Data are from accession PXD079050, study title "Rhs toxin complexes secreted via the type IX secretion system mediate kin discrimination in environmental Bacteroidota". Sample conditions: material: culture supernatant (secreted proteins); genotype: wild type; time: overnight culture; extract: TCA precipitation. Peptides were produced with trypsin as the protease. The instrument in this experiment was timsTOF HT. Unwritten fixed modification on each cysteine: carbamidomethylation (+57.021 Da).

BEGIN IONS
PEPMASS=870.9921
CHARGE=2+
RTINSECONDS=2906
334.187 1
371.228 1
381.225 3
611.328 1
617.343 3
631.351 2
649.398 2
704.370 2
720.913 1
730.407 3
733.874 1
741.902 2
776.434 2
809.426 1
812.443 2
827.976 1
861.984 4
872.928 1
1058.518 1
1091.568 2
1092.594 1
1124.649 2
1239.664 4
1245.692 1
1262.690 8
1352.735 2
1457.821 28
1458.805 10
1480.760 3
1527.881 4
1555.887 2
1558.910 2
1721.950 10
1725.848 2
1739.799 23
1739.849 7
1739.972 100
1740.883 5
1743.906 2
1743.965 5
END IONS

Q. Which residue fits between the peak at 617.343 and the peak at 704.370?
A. Subtraction gives 87.027, which matches the residue mass of serine (S) (87.032).

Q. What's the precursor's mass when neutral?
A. First m/z − 1.00728, then × 2: 1739.970 Da.

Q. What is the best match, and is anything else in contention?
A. SPVPVHSQLFFIEIK (very high, 99%)

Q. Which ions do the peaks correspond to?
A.
1457.821 → y12
861.984 → parent-H2O^2+
1239.664 → b11
617.343 → b6
631.351 → y10^2+
1124.649 → y9
704.370 → b7
1352.735 → b12
649.398 → y5
611.328 → b11-H2O^2+
371.228 → y3-H2O
1092.594 → b10

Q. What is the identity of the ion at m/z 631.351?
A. The ion at m/z 631.351 is y10^2+, corresponding to the last 10 residues (HSQLFFIEIK), charge 2+.